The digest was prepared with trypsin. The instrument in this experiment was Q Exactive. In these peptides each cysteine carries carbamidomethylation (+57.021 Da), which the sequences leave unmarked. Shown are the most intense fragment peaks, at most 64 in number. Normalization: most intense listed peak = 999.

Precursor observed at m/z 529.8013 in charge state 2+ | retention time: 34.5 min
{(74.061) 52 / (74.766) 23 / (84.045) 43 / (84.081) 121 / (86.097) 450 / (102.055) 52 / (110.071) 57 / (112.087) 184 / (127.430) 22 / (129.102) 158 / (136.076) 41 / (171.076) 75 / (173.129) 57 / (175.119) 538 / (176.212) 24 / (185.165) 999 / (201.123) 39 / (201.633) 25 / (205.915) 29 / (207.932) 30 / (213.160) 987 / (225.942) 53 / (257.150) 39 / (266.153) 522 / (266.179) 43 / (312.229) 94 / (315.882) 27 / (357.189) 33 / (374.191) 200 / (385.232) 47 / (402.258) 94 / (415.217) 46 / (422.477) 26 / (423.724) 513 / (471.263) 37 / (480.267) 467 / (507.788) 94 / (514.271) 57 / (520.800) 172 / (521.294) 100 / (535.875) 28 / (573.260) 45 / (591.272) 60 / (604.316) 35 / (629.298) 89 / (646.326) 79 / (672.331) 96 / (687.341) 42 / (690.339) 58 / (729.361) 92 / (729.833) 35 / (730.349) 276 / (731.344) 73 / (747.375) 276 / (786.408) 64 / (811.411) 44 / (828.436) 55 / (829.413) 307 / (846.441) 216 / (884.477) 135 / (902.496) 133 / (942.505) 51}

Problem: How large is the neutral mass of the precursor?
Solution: 1057.588 Da = 2 × (m/z − 1.00728).

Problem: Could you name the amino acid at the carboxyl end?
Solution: R, arginine.

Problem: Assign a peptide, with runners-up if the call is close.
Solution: VLVTDEARR
Estimated confidence: confident

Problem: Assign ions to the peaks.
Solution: 74.061 imm T | 84.045 imm E-H2O | 86.097 imm L/I | 102.055 imm E | 112.087 imm R-NH3 | 173.129 internal-VT-CO | 175.119 y1 | 185.165 a2 | 201.123 internal-VT | 213.160 b2 | 257.150 y4-H2O 2+ | 266.153 y4 2+ | 312.229 b3 | 357.189 internal-EAR | 374.191 y6 2+ | 385.232 y3-NH3 | 402.258 y3 | 423.724 y7 2+ | 471.263 y8-H2O 2+ | 480.267 y8 2+ | 514.271 y4-NH3 | 520.800 p-H2O 2+ | 629.298 y5-NH3 | 646.326 y5 | 729.361 y6-H2O | 730.349 y6-NH3 | 747.375 y6 | 828.436 y7-H2O | 829.413 y7-NH3 | 846.441 y7 | 884.477 b8 | 942.505 y8-NH3

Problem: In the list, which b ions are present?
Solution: b2, b3 and b8.

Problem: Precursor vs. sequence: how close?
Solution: m/z calculated: 529.8013. Resulting error: 0.0 ppm.

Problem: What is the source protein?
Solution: ATP synthase subunit d, mitochondrial (At3g52300, Q9FT52), residues 27 to 35 (other genes whose proteins hold it: 1).

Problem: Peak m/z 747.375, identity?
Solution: The peak at m/z 747.375 is y6: the last 6 residues (TDEARR), charge 1+.